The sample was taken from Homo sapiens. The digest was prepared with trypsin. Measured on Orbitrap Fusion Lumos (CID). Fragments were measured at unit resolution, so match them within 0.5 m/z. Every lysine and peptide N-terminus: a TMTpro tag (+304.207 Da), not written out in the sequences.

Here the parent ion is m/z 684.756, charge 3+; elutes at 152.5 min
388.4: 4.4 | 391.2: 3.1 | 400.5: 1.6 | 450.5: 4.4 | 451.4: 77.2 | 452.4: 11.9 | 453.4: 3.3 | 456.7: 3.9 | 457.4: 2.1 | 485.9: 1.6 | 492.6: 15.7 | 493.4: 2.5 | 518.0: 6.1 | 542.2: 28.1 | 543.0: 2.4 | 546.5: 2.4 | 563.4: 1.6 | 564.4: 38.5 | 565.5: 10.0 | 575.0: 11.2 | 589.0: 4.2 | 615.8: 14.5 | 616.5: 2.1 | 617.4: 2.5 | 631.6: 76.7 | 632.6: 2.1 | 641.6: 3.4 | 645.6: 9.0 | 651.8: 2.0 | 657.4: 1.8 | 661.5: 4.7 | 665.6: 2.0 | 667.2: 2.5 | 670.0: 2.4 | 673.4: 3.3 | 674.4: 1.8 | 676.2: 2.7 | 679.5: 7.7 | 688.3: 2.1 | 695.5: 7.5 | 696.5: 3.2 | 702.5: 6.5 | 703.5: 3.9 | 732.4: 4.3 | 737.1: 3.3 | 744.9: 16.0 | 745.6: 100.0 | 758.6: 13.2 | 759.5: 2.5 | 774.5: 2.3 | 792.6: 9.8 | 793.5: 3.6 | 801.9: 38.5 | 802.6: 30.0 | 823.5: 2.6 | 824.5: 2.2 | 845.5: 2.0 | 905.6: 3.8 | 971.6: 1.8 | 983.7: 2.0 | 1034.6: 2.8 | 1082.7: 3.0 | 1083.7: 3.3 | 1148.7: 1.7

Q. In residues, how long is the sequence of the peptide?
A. Residues: 13.

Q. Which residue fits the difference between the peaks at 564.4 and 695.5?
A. A residue mass of 131.0, that of methionine (M), matches the observed gap of 131.1.

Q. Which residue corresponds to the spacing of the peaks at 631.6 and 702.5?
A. Measured gap 70.9 versus residue mass 71.0: a match to alanine (A).

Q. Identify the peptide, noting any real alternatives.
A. LNVAPLAVFQMLK
Estimated confidence: near certain
Lower-ranked matches: none

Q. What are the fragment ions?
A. y1 451.4, y2 564.4, y3 695.5, y4 823.5, b3 631.6, b4 702.5, b7 983.7, b7++ 492.6, b8 1082.7, b8++ 542.2, b9++ 615.8, b11++ 744.9, b12++ 801.9, y2-H2O 546.5, b12-H2O++ 792.6, y1 isotope 452.4, y2 isotope 565.5, b3 isotope 632.6, y3 isotope 696.5, b4 isotope 703.5

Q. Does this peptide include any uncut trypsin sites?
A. Zero.

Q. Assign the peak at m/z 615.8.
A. Ion: b9++. m/z: 615.8. Corresponds to the first 9 residues (LNVAPLAVF), charge 2+.

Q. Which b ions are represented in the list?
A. b3, b4, b7, b8, b9, b11 and b12.